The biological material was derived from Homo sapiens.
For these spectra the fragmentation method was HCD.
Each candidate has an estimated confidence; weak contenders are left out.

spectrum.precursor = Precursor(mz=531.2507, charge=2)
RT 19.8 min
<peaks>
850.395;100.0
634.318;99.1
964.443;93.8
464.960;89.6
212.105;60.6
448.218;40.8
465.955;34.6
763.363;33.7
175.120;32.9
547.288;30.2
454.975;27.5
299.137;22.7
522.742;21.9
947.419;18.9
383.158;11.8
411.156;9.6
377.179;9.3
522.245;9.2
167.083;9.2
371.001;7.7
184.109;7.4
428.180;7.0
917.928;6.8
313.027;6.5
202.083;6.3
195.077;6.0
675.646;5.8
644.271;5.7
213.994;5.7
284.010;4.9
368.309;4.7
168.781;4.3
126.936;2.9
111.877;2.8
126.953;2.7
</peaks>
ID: PNSESVASDR
Confidence: very strong
PTMs: none | Molecular formula: C41H68N14O19 | Precursor mass error: +7.8 ppm | Share of listed intensity explained: 72% | Bond coverage: 8 of 9 | Protein match: Activity-regulated cytoskeleton-associated protein (ARC, Q7LC44) | Residues: 383-392 | Taxon: Homo sapiens | Observed mass: 1060.487 Da
Ion assignments: 175.120 y(1), 184.109 a(2), 195.077 b(2)-NH3, 202.083 internal NS, 212.105 b(2), 299.137 b(3), 377.179 y(3), 411.156 b(4)-NH3, 428.180 b(4), 448.218 y(4), 522.245 precursor-H2O++, 522.742 precursor-NH3++, 547.288 y(5), 634.318 y(6), 763.363 y(7), 850.395 y(8), 947.419 y(9)-NH3, 964.443 y(9)